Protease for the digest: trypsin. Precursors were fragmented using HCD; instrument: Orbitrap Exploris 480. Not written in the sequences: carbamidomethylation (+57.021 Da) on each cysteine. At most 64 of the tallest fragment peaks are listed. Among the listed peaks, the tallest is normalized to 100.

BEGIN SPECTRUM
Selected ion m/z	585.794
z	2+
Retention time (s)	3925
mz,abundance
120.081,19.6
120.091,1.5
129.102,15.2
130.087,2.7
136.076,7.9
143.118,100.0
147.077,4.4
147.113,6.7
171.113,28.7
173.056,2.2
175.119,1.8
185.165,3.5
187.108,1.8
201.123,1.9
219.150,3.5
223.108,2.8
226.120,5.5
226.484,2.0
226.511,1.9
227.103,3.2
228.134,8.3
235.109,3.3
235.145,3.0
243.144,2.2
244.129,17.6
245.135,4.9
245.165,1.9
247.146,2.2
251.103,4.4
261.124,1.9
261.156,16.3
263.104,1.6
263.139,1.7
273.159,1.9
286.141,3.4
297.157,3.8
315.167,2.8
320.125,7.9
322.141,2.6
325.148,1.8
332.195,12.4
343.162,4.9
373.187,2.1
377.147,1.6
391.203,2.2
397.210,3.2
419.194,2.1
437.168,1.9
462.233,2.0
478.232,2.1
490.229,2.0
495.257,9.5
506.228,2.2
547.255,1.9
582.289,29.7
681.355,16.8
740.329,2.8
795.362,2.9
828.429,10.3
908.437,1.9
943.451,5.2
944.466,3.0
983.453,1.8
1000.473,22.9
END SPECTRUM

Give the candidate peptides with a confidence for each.
1. GLGDFVSYANK, probability 0.99

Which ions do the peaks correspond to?
imm(F) 120.081, y1-H2O 129.102, y1-NH3 130.087, imm(Y) 136.076, a2 143.118, y1 147.113, b2 171.113, internal-GD 173.056, internal-VS 187.108, internal-FV-CO 219.150, internal-SY-CO 223.108, b3 228.134, internal-YA 235.109, y2-H2O 243.144, y2-NH3 244.129, internal-FV 247.146, internal-SY 251.103, y2 261.156, internal-DF 263.104, internal-LGD 286.141, y3-NH3 315.167, internal-GDF 320.125, internal-SYA 322.141, b4-H2O 325.148, y3 332.195, b4 343.162, internal-GDFV 419.194, a5 462.233, y4-NH3 478.232, b5 490.229, y4 495.257, y5 582.289, y6 681.355, y7 828.429, y8 943.451, y9-NH3 983.453, y9 1000.473

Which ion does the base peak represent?
For m/z 143.118, the assignment is a2: the first 2 residues (GL), charge 1+, minus CO.

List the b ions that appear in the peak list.
b2, b3, b4 and b5.

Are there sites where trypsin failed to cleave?
No.